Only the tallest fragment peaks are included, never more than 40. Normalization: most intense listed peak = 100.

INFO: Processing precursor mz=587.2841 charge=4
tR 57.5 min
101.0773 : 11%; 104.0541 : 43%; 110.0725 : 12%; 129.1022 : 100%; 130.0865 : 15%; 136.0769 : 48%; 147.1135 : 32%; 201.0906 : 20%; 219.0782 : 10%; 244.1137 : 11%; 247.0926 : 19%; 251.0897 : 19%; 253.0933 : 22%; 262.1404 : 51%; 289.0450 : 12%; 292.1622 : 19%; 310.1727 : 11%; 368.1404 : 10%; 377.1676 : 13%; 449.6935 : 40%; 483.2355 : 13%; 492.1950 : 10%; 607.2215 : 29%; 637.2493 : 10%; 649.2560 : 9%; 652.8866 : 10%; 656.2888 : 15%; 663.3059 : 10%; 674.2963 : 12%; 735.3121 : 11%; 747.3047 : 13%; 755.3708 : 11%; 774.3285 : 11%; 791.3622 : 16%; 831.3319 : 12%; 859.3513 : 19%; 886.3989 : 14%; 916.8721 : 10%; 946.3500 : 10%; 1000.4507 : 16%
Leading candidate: KYQNEQLNSQLNMVQEHDK
Probability correct: 0.99
PTMs: none; Molecular formula: C98H156N30O35S; Matched intensity: 56%; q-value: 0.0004; Protein match: Uncharacterized protein (GSPATT00010783001, A0CUZ8); Organism: Paramecium tetraurelia; Neutral mass: 2345.107 Da; Order taken from the database: K1-Y2, Q3-E5, L7-L11, Q15-H17
Fragment ions: 104.0541 [imm. M], 110.0725 [imm. H], 129.1022 [y1-H2O+], 130.0865 [y1-NH3+], 136.0769 [imm. Y], 147.1135 [y1+], 253.0933 [int. HD], 262.1404 [y2+], 292.1622 [b2+], 656.2888 [y5+], 663.3059 [b5+], 755.3708 [y6+], 774.3285 [b6-NH3+], 791.3622 [b6+], 886.3989 [y7+], 1000.4507 [y8+]

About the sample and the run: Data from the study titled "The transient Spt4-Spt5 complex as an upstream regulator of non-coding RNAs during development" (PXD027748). The biological source of the sample is Paramecium tetraurelia. Recorded for this sample: material: whole-cell extract; time: beginning of sexual cycle (meiosis); medium: WGP medium, then starved; extract: anti-FLAG immunoprecipitate. enzyme=trypsin. Measurements were performed with Q Exactive as the instrument.